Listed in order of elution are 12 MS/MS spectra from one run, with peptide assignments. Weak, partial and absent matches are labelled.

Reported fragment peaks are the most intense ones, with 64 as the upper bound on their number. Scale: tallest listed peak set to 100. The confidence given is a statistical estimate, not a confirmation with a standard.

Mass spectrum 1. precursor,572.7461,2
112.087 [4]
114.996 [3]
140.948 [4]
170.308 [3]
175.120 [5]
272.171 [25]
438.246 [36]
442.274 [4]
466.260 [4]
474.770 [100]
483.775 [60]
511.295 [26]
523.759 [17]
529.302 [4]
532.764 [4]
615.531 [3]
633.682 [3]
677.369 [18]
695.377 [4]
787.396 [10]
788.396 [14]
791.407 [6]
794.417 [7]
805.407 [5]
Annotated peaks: 112.087 R-NH3 immonium; 175.120 y1; 272.171 y2; 442.274 y4; 523.759 parent-H3PO4++
Candidate peptides:
- [Acetyl]-M[Oxidation]S[Phospho]AFAGLGPR - 0.45

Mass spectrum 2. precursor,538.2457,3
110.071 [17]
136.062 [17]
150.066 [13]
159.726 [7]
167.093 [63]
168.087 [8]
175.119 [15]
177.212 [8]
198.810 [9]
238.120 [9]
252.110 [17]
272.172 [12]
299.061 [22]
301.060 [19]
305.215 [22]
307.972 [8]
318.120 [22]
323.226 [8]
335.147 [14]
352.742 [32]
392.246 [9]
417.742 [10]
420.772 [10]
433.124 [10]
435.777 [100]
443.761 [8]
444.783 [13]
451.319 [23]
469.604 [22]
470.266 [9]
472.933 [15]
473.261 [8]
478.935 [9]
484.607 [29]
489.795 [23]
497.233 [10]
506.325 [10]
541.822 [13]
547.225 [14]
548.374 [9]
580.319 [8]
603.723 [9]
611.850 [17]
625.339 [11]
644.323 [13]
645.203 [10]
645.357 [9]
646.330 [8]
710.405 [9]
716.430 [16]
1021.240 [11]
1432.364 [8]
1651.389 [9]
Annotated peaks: nothing assigned
Candidate peptides: unidentified

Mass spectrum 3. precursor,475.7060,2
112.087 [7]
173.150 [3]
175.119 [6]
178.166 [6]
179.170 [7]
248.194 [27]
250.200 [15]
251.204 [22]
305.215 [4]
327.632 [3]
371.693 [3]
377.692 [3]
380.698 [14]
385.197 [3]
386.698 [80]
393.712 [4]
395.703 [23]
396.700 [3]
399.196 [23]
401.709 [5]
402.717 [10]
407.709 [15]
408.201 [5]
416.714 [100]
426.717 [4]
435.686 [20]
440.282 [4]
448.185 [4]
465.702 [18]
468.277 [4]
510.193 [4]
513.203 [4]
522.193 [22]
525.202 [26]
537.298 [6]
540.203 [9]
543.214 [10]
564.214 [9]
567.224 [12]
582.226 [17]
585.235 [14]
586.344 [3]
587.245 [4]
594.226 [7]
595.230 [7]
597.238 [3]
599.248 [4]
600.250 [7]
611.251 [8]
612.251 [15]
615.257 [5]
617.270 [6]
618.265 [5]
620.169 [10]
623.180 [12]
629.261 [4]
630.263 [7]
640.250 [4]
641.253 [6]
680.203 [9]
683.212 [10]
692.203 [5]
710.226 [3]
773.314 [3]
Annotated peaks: nothing assigned
Candidate peptides: none found

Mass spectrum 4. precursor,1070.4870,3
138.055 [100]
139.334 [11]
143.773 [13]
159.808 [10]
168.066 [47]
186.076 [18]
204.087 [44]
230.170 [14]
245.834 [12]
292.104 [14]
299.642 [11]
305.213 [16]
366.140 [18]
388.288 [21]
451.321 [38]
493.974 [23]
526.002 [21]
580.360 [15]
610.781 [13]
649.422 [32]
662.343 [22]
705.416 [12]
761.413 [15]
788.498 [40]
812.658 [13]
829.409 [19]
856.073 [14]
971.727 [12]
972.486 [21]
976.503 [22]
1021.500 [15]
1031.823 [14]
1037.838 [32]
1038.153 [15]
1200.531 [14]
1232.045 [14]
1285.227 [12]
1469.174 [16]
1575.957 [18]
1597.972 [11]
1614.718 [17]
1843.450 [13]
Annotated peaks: nothing assigned
Candidate peptides: unassigned

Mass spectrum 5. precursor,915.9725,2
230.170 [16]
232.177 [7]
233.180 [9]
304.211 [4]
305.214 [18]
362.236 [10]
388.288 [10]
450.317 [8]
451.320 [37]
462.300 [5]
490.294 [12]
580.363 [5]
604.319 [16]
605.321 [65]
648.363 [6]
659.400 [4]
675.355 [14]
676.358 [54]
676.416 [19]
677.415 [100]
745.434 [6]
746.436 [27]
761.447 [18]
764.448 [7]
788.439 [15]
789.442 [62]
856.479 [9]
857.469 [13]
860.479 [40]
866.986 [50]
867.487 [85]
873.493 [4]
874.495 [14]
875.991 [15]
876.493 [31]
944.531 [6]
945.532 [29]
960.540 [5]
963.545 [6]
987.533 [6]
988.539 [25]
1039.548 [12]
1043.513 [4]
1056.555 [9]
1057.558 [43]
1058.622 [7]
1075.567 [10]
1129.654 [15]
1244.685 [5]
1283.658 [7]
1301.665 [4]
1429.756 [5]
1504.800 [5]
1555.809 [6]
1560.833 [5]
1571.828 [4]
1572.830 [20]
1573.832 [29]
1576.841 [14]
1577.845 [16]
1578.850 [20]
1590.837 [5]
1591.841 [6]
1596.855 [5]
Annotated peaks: nothing assigned
Candidate peptides: none found

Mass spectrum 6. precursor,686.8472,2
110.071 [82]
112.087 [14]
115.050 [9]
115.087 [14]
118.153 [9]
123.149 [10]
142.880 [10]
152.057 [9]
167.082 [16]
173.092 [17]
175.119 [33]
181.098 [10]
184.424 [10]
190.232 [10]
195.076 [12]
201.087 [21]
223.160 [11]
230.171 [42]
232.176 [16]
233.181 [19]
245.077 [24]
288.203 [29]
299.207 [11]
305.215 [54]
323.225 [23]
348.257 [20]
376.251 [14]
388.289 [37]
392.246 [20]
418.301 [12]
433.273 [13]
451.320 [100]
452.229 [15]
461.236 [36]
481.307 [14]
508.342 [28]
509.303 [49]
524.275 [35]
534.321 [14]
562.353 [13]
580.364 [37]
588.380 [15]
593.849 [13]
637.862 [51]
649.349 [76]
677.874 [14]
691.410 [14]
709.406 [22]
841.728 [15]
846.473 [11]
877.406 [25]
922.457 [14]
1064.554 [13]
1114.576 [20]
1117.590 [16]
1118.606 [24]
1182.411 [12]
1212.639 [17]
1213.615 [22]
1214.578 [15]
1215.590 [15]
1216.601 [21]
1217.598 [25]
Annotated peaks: nothing assigned
Candidate peptides: none found

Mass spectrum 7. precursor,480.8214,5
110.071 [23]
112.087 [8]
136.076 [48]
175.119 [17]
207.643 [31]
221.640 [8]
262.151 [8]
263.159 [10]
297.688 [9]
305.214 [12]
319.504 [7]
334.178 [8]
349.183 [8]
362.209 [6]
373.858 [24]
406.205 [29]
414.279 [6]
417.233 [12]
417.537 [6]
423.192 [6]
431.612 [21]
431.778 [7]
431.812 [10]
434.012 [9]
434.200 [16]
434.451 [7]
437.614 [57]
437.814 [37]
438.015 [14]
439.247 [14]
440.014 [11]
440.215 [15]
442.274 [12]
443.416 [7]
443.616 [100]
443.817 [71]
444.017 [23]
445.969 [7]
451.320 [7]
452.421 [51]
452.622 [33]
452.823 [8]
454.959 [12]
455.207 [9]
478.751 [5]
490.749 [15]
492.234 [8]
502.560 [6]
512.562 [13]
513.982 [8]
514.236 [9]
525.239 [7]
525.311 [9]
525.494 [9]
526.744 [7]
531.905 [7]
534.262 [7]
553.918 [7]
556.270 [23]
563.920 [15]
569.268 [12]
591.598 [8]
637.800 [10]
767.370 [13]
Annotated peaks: nothing assigned
Candidate peptides: unidentified

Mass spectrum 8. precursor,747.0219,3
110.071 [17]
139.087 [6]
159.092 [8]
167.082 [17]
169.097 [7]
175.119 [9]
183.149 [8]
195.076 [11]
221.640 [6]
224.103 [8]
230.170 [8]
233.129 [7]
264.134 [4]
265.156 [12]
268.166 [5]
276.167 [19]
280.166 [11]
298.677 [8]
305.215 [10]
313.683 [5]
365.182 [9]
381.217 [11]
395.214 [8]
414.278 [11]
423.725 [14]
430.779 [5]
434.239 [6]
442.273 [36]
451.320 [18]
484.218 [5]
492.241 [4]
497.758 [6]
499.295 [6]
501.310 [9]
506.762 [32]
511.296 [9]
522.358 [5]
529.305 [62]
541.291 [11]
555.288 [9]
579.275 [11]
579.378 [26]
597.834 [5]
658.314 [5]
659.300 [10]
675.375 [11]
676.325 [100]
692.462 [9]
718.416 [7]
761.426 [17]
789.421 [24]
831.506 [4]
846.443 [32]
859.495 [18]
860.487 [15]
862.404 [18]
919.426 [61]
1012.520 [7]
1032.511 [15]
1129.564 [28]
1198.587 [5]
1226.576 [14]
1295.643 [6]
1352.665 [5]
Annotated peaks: 159.092 W immonium; 175.119 y1; 305.215 tag ion; 555.288 y11-H3PO4++; 675.375 b6; 761.426 a8; 789.421 b8; 846.443 b9; 1032.511 b10; 1295.643 y12-H3PO4; 1352.665 y13-H3PO4
Candidate peptides:
- [TMTpro]-GGAAGGGGGWTSRAPS[Phospho]PQAGR - 0.30
- [TMTpro]-GGAAGGGGGWTS[Phospho]RAPSPQAGR - 0.05

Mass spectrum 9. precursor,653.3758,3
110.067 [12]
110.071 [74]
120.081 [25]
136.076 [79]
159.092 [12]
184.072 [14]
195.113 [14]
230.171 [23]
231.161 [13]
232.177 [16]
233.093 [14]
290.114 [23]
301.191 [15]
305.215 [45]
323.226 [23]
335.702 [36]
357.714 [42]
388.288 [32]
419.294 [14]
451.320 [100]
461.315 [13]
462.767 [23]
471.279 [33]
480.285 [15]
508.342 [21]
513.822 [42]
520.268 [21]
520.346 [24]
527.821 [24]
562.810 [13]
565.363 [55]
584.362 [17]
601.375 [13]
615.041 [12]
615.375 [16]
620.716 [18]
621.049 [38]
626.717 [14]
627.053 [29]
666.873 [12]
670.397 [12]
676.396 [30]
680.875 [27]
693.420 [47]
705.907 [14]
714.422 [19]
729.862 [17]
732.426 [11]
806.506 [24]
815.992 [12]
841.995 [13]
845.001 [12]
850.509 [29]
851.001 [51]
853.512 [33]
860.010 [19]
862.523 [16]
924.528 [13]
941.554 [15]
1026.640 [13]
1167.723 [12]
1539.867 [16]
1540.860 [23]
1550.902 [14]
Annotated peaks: nothing assigned
Candidate peptides: no confident match

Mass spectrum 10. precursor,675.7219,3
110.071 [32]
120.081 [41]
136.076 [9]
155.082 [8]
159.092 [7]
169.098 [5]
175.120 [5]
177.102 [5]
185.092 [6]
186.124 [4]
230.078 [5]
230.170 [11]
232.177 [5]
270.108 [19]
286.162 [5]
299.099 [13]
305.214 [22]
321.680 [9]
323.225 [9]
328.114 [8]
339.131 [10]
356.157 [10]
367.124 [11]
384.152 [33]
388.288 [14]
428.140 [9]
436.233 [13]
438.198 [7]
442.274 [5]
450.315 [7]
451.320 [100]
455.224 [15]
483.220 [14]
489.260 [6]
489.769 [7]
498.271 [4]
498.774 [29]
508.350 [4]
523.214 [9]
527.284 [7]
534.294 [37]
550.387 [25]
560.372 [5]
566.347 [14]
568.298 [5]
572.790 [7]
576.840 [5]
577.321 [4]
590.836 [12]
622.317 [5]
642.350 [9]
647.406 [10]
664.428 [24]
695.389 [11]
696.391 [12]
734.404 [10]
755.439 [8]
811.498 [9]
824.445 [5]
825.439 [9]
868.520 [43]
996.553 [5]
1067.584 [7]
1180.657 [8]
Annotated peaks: nothing assigned
Candidate peptides: no reliable match

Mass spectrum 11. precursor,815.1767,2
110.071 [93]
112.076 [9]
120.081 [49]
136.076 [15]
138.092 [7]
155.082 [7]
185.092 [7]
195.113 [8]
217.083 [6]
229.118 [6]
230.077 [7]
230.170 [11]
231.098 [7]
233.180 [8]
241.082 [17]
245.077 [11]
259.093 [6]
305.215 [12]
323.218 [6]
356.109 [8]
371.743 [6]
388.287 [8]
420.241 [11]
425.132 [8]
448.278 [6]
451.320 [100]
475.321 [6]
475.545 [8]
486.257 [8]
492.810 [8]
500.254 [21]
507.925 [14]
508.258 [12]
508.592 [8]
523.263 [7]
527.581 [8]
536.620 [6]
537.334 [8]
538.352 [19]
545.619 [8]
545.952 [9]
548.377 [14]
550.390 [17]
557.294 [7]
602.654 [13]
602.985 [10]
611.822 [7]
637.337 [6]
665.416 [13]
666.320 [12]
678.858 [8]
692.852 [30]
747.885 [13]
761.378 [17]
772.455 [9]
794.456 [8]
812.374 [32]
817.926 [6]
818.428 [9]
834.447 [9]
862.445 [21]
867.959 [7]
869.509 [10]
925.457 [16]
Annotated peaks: nothing assigned
Candidate peptides: no confident match

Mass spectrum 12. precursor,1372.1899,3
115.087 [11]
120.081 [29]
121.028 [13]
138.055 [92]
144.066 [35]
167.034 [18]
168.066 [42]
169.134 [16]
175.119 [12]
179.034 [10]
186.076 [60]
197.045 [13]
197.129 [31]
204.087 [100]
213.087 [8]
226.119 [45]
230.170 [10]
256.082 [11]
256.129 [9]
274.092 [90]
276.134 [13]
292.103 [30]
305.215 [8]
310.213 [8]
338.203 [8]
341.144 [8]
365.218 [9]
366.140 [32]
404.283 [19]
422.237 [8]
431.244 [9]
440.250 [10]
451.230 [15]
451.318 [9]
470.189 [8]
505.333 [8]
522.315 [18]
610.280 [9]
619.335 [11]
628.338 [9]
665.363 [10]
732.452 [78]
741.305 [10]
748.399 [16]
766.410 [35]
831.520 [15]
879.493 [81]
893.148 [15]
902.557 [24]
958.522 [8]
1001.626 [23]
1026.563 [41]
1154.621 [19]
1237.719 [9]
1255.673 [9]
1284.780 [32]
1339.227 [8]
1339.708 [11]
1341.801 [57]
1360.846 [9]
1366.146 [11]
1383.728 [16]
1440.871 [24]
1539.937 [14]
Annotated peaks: nothing assigned
Candidate peptides: not identified

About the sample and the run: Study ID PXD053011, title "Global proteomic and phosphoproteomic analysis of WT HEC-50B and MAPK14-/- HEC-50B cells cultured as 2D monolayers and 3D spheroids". The sample is from Homo sapiens. Experimental condition: strain: HEC-50B; material: cells; time: 12 days culture; extract: phosphopeptides (Fe-NTA enrichment); mixed conditions: wild type and MAPK14 knockout, 2D monolayer and 3D spheroid; fraction: 2. The digestion used trypsin. The mass spectrometer used was Orbitrap Exploris 480, with HCD as the fragmentation method.